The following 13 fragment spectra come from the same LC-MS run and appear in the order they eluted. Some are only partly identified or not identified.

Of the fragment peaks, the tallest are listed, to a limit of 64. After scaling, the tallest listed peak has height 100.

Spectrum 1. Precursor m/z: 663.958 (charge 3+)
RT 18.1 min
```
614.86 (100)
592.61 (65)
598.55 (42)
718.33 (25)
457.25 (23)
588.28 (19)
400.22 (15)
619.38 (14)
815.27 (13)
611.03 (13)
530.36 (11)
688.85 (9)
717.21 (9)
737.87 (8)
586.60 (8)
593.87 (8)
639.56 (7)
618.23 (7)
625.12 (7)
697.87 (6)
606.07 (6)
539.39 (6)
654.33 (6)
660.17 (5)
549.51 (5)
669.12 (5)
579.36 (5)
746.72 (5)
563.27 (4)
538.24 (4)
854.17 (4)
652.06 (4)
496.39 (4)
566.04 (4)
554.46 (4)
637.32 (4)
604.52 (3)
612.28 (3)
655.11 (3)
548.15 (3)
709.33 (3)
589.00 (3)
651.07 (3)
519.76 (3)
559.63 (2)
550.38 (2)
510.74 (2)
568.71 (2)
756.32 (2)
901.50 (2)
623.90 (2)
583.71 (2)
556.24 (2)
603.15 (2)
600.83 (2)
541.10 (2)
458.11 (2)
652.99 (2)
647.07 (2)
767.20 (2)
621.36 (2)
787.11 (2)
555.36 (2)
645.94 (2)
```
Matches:
1. [TMT6plex]-SAS[Phospho]PYPSHSLSS[Phospho]PQR [more likely than not]
2. [TMT6plex]-S[Phospho]ASPYPSHSLSS[Phospho]PQR [less likely]
Localization is not certain.
From protein: Zinc finger CCCH domain-containing protein 13 (ZC3H13, Q5T200)
Matched peaks for the leading candidate:
718.33 y12(2+)
457.25 b3-H3PO4
588.28 y10(2+)
400.22 y3
815.27 b5
717.21 b5-H3PO4
654.33 y5
563.27 b9-H3PO4(2+)
519.76 b8-H3PO4(2+)
901.50 b7-H3PO4
556.24 y5-H3PO4
458.11 b3-H3PO4 M+1

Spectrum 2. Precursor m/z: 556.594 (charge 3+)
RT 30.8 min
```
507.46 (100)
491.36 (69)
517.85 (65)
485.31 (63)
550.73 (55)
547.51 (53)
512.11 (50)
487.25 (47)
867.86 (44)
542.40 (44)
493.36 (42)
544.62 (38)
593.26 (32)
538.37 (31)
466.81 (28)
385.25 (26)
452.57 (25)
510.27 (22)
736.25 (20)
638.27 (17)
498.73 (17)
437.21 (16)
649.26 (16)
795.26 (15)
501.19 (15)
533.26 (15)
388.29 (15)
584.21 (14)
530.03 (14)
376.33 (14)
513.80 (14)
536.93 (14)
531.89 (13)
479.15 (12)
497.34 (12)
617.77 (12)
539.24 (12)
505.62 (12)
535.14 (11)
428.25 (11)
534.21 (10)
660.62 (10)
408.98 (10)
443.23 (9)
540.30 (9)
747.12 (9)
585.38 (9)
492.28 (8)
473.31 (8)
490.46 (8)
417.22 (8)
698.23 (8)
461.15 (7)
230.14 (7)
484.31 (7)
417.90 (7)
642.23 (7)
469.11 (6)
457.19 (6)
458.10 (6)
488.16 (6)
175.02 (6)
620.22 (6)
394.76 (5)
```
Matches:
1. [TMT6plex]-SST[Phospho]PLHSPS[Phospho]PIR [more likely than not]
2. [TMT6plex]-SS[Phospho]TPLHSPS[Phospho]PIR [less likely]
3. [TMT6plex]-S[Phospho]STPLHSPS[Phospho]PIR [less likely]
Localization is not certain.
From protein: BAG family molecular chaperone regulator 3 (BAG3, O95817)
Matched peaks for the leading candidate:
550.73 precursor-H2O(3+)
487.25 b3-H3PO4
542.40 y9(2+)
493.36 y9-H3PO4(2+) or y8(2+)
593.26 b9-H3PO4(2+)
466.81 b6(2+)
385.25 y3
510.27 b7(2+) or b8-H3PO4(2+)
736.25 y6
638.27 y6-H3PO4
437.21 y7(2+)
649.26 y5
795.26 b5
501.19 b7-H2O(2+)
388.29 y7-H3PO4(2+)
584.21 b4-H3PO4 or y10-H3PO4(2+)
376.33 a2
535.14 y4-NH3
698.23 b11-H3PO4(2+)
461.15 b7-H3PO4(2+)
417.90 b6-H3PO4(2+)
488.16 b3-H3PO4 M+1
175.02 y1

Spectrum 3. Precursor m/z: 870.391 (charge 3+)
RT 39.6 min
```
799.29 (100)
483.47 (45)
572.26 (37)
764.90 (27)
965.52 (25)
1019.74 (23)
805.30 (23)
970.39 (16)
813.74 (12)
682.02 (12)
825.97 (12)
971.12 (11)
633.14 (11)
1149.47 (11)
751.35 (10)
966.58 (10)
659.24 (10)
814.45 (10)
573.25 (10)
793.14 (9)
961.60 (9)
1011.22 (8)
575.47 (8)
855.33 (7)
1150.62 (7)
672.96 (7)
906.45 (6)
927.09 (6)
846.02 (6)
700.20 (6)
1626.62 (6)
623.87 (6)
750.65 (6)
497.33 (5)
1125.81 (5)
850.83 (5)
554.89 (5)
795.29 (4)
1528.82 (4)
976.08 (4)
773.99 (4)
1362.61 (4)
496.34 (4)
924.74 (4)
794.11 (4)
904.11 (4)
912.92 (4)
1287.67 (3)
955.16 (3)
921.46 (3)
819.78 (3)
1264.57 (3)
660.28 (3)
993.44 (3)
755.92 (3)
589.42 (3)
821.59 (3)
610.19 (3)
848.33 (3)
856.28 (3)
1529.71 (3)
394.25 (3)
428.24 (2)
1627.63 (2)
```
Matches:
1. [TMT6plex]-EHYPVSS[Phospho]PSS[Phospho]PSPPAQPGGVSR [about even]
2. [TMT6plex]-EHYPVS[Phospho]SPSS[Phospho]PSPPAQPGGVSR [less likely]
3. [TMT6plex]-EHYPVSS[Phospho]PS[Phospho]SPSPPAQPGGVSR [less likely]
4. [TMT6plex]-EHYPVS[Phospho]S[Phospho]PSSPSPPAQPGGVSR [less likely]
Localization is not certain.
From protein: Ankyrin repeat domain-containing protein 17 (ANKRD17, O75179)
Matched peaks for the leading candidate:
483.47 y10(2+)
572.26 y6
965.52 y10
1019.74 b16(2+)
970.39 b16-H3PO4(2+)
813.74 b12-H2O(2+)
682.02 b10-H3PO4(2+)
1149.47 y12
966.58 y10 M+1
659.24 b3
573.25 y6 M+1
575.47 y12(2+)
855.33 b5
1150.62 y12 M+1
906.45 b15-H3PO4(2+)
700.20 y7
1626.62 b12-H2O
554.89 b8-H3PO4(2+)
976.08 y19(2+)
773.99 b12-H3PO4(2+)
1362.61 b10-H3PO4
496.34 b2
660.28 b3 M+1
856.28 b5 M+1
428.24 b5(2+)
1627.63 b12-H2O M+1

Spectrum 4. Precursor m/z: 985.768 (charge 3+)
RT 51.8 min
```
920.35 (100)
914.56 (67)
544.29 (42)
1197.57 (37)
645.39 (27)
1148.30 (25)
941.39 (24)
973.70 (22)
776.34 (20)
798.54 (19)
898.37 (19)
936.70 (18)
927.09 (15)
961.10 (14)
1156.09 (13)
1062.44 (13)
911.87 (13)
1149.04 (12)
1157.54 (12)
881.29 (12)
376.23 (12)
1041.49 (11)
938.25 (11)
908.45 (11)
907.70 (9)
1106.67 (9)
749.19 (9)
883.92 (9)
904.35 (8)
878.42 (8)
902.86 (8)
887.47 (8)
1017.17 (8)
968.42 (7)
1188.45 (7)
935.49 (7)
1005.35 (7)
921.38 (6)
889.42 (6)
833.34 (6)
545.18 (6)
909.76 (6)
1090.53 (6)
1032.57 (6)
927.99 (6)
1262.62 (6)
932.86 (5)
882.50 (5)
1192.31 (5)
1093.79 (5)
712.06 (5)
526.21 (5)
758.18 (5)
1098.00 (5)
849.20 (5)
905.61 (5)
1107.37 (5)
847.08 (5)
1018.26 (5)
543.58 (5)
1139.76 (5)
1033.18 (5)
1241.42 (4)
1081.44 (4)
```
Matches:
1. [TMT6plex]-RAS[Phospho]WASENGET[Phospho]DAEGTQMTPAK[TMT6plex] [about even]
2. [TMT6plex]-RAS[Phospho]WAS[Phospho]ENGETDAEGTQMTPAK[TMT6plex] [less likely]
3. [TMT6plex]-RASWAS[Phospho]ENGET[Phospho]DAEGTQMTPAK[TMT6plex] [less likely]
Localization is not certain.
From protein: General transcription factor 3C polypeptide 1 (GTF3C1, Q12789)
Matched peaks for the leading candidate:
544.29 y3
1197.57 b19-H2O(2+)
645.39 y4
776.34 y5
798.54 b12-H3PO4(2+)
898.37 b14-H3PO4(2+)
927.09 b15-H3PO4(2+)
1156.09 b18(2+)
1062.44 y8
1157.54 b19-H3PO4(2+) or y19-H2O(2+)
881.29 b5
376.23 y1
1041.49 b17-H3PO4(2+)
938.25 b14-H2O(2+)
904.35 y6
887.47 y6-NH3
968.42 b6
1005.35 y7
545.18 y3 M+1
1090.53 b17(2+)
1262.62 y10
526.21 b3-H3PO4
1107.37 b18-H3PO4(2+)
1081.44 b17-H2O(2+)

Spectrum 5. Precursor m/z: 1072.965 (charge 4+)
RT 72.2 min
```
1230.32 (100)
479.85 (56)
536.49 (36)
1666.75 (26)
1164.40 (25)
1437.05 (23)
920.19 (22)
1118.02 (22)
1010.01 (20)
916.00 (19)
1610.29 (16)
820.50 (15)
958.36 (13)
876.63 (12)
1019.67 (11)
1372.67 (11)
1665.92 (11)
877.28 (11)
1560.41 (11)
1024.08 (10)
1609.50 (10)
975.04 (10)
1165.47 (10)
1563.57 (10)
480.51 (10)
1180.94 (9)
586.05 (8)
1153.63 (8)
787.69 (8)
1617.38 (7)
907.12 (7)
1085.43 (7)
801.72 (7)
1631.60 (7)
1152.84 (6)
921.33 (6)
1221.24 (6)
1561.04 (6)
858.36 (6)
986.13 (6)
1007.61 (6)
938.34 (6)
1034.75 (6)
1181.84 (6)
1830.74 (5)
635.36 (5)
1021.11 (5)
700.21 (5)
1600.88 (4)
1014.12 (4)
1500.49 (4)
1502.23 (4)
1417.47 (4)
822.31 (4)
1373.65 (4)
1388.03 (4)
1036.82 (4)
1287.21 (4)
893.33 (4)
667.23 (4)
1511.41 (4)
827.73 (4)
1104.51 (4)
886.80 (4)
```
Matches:
1. [TMT6plex]-EVEEDS[Phospho]EDEEMSEDEEDDSS[Phospho]GEEVVIPQK[TMT6plex]K[TMT6plex] [more likely than not]
2. [TMT6plex]-EVEEDS[Phospho]EDEEMSEDEEDDS[Phospho]SGEEVVIPQK[TMT6plex]K[TMT6plex] [less likely]
3. [TMT6plex]-EVEEDSEDEEMS[Phospho]EDEEDDSS[Phospho]GEEVVIPQK[TMT6plex]K[TMT6plex] [less likely]
Localization is not certain.
From protein: Nucleolin (NCL, P19338)
Matched peaks for the leading candidate:
479.85 y4(2+)
536.49 y5(2+)
1164.40 y16(2+)
1437.05 b22-H2O(2+)
920.19 y12(2+)
958.36 y4
876.63 y11(2+)
1372.67 b21-H2O(2+)
1665.92 b27-H3PO4(2+) or b26(2+)
1560.41 b24(2+) or b25-H3PO4(2+)
1609.50 b25(2+)
586.05 y6(2+)
1617.38 b26-H3PO4(2+)
1631.60 b11
1152.84 y6-H2O
986.13 y14-H3PO4(2+)
635.36 y7(2+)
700.21 y8(2+)
1500.49 b10
827.73 y11-H3PO4(2+)

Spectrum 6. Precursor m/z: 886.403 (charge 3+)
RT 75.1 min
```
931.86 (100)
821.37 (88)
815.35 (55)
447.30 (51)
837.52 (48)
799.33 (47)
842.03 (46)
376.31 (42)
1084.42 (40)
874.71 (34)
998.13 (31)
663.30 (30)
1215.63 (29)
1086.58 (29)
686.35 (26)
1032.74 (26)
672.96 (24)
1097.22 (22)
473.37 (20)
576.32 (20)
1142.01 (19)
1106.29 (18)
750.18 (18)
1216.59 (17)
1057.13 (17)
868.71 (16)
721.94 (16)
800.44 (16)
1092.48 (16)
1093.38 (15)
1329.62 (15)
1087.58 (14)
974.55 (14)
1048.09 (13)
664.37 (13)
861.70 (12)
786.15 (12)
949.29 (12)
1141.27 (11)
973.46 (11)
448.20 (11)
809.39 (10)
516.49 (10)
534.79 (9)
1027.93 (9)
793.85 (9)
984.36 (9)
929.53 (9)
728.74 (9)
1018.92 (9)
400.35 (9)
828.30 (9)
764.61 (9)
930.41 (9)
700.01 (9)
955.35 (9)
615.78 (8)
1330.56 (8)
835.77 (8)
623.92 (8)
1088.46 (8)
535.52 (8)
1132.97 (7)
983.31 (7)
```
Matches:
1. [TMT6plex]-ASQGLLSSIENS[Phospho]ES[Phospho]DSSEAK[TMT6plex] [more likely than not]
2. [TMT6plex]-ASQGLLSSIENS[Phospho]ESDS[Phospho]SEAK[TMT6plex] [less likely]
Localization is not certain.
From protein: Telomere-associated protein RIF1 (RIF1, Q5UIP0)
Matched peaks for the leading candidate:
447.30 y2
837.52 y13-H3PO4(2+)
799.33 b6
376.31 y1
998.13 b16(2+)
663.30 y4
1215.63 b10
1086.58 b9
686.35 b5
672.96 y10-H3PO4(2+)
576.32 y3
1216.59 b10 M+1
1057.13 b18-H3PO4(2+)
721.94 y10(2+)
800.44 b6 M+1
1092.48 b19-H3PO4(2+)
1329.62 b11
1087.58 b9 M+1
664.37 y4 M+1
786.15 y11(2+)
973.46 b8
448.20 y2 M+1
793.85 y12-H3PO4(2+)
764.61 b13-H3PO4(2+)
700.01 b12-H3PO4(2+)
615.78 y9-H3PO4(2+)
1330.56 b11 M+1

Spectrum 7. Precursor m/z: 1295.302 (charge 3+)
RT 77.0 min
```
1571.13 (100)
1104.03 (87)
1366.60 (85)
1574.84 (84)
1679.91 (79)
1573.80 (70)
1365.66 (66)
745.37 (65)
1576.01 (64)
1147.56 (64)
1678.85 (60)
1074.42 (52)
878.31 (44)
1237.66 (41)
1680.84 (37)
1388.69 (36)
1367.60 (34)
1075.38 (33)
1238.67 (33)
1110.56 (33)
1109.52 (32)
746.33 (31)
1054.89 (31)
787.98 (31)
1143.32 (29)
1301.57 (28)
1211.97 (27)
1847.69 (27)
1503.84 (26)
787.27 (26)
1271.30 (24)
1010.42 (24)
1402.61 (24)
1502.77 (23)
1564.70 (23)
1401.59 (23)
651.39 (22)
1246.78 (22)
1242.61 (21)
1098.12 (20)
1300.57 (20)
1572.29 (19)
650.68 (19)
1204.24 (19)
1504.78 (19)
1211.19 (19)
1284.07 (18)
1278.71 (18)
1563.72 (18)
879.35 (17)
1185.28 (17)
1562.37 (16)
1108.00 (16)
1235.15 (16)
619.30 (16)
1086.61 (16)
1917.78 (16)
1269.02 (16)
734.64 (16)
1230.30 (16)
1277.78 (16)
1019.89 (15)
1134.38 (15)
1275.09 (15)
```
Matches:
1. [TMT6plex]-VEEASPPAVQQPTDPAS[Phospho]PTVATTPEPVGSDAGDK[TMT6plex] [highly likely]
Mods: a TMT 6/10/11-plex tag on the N-terminus, phosphorylation on S17 and a TMT 6/10/11-plex tag on K34; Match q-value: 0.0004; From protein: DNA (cytosine-5)-methyltransferase 3A (DNMT3A, Q9Y6K1)
Matched peaks:
1574.84 y14 M+1
1573.80 y14
1365.66 b11
745.37 b5
1678.85 b14
1074.42 y9
878.31 y7
1237.66 b10
1075.38 y9 M+1
1238.67 b10 M+1
1109.52 b9
746.33 b5 M+1
1054.89 y19(2+)
1211.97 y22(2+)
1503.84 b27(2+)
787.27 y14(2+)
1010.42 b8 or y18-H2O(2+)
1402.61 y12 M+1
1502.77 y13
1564.70 y30-H3PO4(2+)
1401.59 y12
1300.57 y11
1211.19 y23-H3PO4(2+)
1563.72 b13
879.35 y7 M+1
619.30 y4
1019.89 y18(2+)
1275.09 y24-H3PO4(2+)

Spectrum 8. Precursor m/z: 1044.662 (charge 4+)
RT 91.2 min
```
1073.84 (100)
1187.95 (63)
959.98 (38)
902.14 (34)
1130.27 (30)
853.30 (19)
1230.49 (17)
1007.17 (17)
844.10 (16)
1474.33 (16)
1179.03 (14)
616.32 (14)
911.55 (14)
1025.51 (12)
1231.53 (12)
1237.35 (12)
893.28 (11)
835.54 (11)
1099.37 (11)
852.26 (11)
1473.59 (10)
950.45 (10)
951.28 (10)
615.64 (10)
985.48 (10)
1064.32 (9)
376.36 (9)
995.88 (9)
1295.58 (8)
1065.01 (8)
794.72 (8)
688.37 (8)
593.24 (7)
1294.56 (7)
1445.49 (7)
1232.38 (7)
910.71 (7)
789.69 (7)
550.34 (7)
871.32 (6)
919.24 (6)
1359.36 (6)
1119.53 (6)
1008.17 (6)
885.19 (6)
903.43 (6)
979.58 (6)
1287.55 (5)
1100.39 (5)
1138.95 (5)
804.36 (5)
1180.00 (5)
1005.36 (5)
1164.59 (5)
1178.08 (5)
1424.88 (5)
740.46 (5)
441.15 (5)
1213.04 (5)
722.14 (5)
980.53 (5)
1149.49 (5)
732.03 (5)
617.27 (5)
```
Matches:
1. [TMT6plex]-FSEM[Oxidation]MNNMGGDEDVDLPEVDGADDDSQDS[Phospho]DDEK[TMT6plex] [more likely than not]
2. [TMT6plex]-FSEMM[Oxidation]NNMGGDEDVDLPEVDGADDDSQDS[Phospho]DDEK[TMT6plex] [less likely]
3. [TMT6plex]-FSEM[Oxidation]MNNMGGDEDVDLPEVDGADDDS[Phospho]QDSDDEK[TMT6plex] [less likely]
Localization is not certain.
From protein: Prostaglandin E synthase 3 (PTGES3, Q15185)
Matched peaks for the leading candidate:
1073.84 y17(2+)
1187.95 y19(2+) or y20-H3PO4(2+)
902.14 y5
1130.27 y18(2+)
853.30 b5-H2O or y13(2+)
1230.49 b8
1007.17 b16-H2O(2+)
911.55 y15-H3PO4(2+)
1231.53 b8 M+1
1237.35 y20(2+)
1099.37 b7
852.26 b13(2+)
1473.59 y25(2+)
985.48 b6
1064.32 b17(2+) or y17-H2O(2+)
376.36 y1
593.24 b3
1294.56 y21(2+)
871.32 b5
919.24 y6-H3PO4
1287.55 b9
1100.39 b7 M+1
1424.88 y25-H3PO4(2+)

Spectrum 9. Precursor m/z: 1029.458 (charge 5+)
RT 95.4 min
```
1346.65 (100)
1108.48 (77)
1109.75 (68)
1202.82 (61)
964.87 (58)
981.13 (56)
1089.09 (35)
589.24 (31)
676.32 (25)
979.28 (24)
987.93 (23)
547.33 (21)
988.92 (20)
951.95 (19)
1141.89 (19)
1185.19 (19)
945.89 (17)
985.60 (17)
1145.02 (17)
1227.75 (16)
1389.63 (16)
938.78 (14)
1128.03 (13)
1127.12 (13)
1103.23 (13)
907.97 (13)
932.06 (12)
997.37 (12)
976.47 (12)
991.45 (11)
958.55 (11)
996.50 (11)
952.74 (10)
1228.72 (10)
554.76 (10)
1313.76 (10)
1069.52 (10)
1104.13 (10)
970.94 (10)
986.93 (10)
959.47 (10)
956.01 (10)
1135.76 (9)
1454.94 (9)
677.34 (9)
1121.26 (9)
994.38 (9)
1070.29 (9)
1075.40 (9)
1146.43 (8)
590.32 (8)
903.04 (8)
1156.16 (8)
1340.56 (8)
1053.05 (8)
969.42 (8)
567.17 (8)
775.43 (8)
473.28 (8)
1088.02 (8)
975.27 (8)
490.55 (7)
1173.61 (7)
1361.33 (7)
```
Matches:
1. [TMT6plex]-EETPPPVEPEEEEDTEDAGLDDWEAMAS[Phospho]DEETEK[TMT6plex]VEGNK[TMT6plex] [about even]
2. [TMT6plex]-EETPPPVEPEEEEDTEDAGLDDWEAMASDEET[Phospho]EK[TMT6plex]VEGNK[TMT6plex] [less likely]
Localization is not certain.
From protein: Eukaryotic translation initiation factor 5B (EIF5B, O60841)
Matched peaks for the leading candidate:
1108.48 b8
964.87 y21(3+)
589.24 b3
676.32 y4
547.33 y3
951.95 y12(2+)
1227.75 y28(3+)
907.97 y19(3+)
677.34 y4 M+1
1146.43 b19-H2O(2+)
590.32 b3 M+1
903.04 y12-H3PO4(2+)
1053.05 y14(2+)
969.42 b15(2+)
775.43 y5
473.28 y2-NH3
1361.33 y19(2+)

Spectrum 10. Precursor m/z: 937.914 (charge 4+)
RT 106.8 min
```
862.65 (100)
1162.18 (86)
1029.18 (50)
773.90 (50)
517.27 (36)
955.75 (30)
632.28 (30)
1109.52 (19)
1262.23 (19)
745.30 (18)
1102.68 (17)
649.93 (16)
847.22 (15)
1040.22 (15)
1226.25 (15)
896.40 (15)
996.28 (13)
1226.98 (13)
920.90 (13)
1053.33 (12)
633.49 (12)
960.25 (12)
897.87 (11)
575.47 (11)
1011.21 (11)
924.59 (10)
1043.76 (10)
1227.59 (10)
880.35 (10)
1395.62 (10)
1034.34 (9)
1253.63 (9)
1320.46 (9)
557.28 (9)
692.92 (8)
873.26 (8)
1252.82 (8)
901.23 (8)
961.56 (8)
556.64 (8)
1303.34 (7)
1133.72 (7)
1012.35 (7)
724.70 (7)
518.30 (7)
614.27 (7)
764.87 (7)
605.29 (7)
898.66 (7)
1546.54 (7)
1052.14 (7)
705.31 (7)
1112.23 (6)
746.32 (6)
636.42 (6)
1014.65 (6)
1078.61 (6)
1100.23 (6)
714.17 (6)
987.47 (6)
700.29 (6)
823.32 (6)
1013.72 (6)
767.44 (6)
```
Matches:
1. [TMT6plex]-S[Phospho]PSSDLDTDAEGDDFELLDQSELSQLDPASSR [about even]
2. [TMT6plex]-SPS[Phospho]SDLDTDAEGDDFELLDQSELSQLDPASSR [less likely]
3. [TMT6plex]-SPSS[Phospho]DLDTDAEGDDFELLDQSELSQLDPASSR [less likely]
Localization is not certain.
From protein: Reticulophagy regulator 3 (RETREG3, Q86VR2)
Matched peaks for the leading candidate:
517.27 y5
632.28 y6
745.30 y7
649.93 b10(2+)
1226.25 y22(2+)
896.40 b6
996.28 b16(2+)
1227.59 b9
880.35 y16(2+)
873.26 y8
518.30 y5 M+1
746.32 y7 M+1
823.32 y15(2+)

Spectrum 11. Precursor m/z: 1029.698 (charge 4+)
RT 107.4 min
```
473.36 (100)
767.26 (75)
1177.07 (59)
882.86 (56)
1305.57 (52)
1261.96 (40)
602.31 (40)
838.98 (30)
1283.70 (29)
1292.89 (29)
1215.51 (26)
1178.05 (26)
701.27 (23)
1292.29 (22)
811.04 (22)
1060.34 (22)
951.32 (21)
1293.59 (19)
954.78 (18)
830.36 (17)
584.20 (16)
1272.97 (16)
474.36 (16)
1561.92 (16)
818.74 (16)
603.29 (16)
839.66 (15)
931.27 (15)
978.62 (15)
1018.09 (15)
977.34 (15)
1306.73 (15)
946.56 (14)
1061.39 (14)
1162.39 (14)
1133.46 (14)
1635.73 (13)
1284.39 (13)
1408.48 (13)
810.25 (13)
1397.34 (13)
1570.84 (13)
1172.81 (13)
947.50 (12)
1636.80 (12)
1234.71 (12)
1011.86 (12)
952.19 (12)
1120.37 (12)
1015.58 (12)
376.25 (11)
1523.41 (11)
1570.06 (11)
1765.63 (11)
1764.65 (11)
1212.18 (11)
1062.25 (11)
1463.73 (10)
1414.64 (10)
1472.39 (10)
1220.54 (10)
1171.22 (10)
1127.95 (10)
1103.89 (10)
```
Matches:
1. [TMT6plex]-EDDS[Phospho]SSDSFENLEEESNESGSPFDPVFEVEPK[TMT6plex] [less likely]
2. [TMT6plex]-EDDSS[Phospho]SDSFENLEEESNESGSPFDPVFEVEPK[TMT6plex] [less likely]
3. [TMT6plex]-EDDSSSDS[Phospho]FENLEEESNESGSPFDPVFEVEPK[TMT6plex] [less likely]
4. [TMT6plex]-EDDSSS[Phospho]DSFENLEEESNESGSPFDPVFEVEPK[TMT6plex] [less likely]
Localization is not certain.
From protein: Activity-dependent neuroprotector homeobox protein (ADNP, Q9H2P0)
Matched peaks for the leading candidate:
473.36 y2
767.26 y11(2+)
882.86 b13(2+) or y14(2+)
602.31 y3
838.98 y13(2+)
1283.70 b21-H2O(2+)
1292.89 b21(2+)
701.27 y4
830.36 y5
474.36 y2 M+1
603.29 y3 M+1
977.34 y6
1635.73 b12
1408.48 b10
1636.80 b12 M+1
376.25 y1
1570.06 b26(2+)
1765.63 b13 M+1
1764.65 b13
1414.64 b23(2+)
1472.39 b24(2+)
1220.54 b19(2+)
1127.95 b18-H3PO4(2+)

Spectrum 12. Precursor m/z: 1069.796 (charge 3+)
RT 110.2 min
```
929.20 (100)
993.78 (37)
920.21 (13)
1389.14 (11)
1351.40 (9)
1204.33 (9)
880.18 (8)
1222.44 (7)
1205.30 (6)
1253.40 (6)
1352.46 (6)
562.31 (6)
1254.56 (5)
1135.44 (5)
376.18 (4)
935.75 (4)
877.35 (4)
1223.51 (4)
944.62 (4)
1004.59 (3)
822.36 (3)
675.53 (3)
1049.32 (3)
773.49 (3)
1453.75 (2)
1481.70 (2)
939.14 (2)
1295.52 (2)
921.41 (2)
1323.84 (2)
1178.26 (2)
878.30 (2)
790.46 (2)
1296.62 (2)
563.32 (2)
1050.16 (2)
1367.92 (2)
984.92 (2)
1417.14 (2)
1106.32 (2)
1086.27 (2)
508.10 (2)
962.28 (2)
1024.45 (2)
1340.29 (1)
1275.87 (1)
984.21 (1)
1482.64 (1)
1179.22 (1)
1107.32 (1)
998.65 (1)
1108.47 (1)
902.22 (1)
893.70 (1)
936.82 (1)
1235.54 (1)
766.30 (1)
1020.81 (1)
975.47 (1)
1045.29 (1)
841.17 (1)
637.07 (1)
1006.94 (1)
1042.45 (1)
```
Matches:
1. [Acetyl]-MEEPQS[Phospho]DPSVEPPLS[Phospho]QETFSDLWK[TMT6plex] [highly likely]
2. [Acetyl]-MEEPQS[Phospho]DPSVEPPLSQET[Phospho]FSDLWK[TMT6plex] [less likely]
Localization is not certain.
Mods: acetylation on the N-terminus, phosphorylation on S6, phosphorylation on S15 and a TMT 6/10/11-plex tag on K24; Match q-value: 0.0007; From protein: Cellular tumor antigen p53 (TP53, P04637)
Matched peaks for the leading candidate:
929.20 y13(2+)
993.78 y14(2+)
920.21 y13-H2O(2+) or y13-NH3(2+)
1351.40 b11
1204.33 b10-H2O
880.18 y13-H3PO4(2+) or y12(2+)
1222.44 b10
1253.40 b11-H3PO4
1352.46 b11 M+1
562.31 y2
1135.44 y17(2+)
376.18 y1
877.35 y5
1223.51 b10 M+1
944.62 y14-H3PO4(2+)
939.14 b7
878.30 y5 M+1
790.46 y4
563.32 y2 M+1

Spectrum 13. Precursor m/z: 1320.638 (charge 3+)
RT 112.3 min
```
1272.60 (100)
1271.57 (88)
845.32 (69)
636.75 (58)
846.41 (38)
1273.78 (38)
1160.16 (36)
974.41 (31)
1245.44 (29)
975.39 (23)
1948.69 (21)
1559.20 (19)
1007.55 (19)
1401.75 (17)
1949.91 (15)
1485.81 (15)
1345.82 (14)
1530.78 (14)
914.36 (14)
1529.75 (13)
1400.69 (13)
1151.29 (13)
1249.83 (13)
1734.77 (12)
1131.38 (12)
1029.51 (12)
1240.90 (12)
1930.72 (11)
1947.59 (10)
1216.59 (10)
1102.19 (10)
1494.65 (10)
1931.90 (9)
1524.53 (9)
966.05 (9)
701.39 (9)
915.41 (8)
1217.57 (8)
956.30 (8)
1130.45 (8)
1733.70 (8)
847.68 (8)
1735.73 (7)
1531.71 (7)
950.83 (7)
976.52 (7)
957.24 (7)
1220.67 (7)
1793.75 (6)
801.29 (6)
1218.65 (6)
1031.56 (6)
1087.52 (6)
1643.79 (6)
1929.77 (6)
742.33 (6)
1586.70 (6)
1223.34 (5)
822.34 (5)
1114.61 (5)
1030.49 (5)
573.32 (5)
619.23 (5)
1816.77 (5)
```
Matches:
1. [TMT6plex]-ETINNLDTSS[Phospho]SDFTILQEIEEPSLEPENEK[TMT6plex] [about even]
2. [TMT6plex]-ETINNLDTSSS[Phospho]DFTILQEIEEPSLEPENEK[TMT6plex] [less likely]
3. [TMT6plex]-ETINNLDTS[Phospho]SSDFTILQEIEEPSLEPENEK[TMT6plex] [less likely]
Localization is not certain.
From protein: Scaffold attachment factor B1 (SAFB, Q15424)
Matched peaks for the leading candidate:
1271.57 y9
845.32 y5
636.75 y9(2+)
846.41 y5 M+1
974.41 y6
1245.44 y19(2+)
975.39 y6 M+1
914.36 b6
1529.75 y11
1400.69 y10
1029.51 b7
1930.72 b15-NH3
1947.59 b15
1931.90 b15-NH3 M+1
915.41 b6 M+1
956.30 y6-H2O
1130.45 b8
1733.70 b13
801.29 b5
1087.52 y7
1929.77 b15-H2O
1586.70 b12
1030.49 b7 M+1
573.32 b3
619.23 y3
1816.77 b14-H2O

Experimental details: Source species: Homo sapiens. Conditions of this sample: strain: HEK293T; material: cells; extract: phosphopeptide enrichment (Fe-NTA); fraction: 3. Proteins were cut into peptides with trypsin. Spectra were recorded on Orbitrap Fusion Lumos using CID fragmentation. Low-resolution MS/MS; allow 0.5 m/z on fragment masses.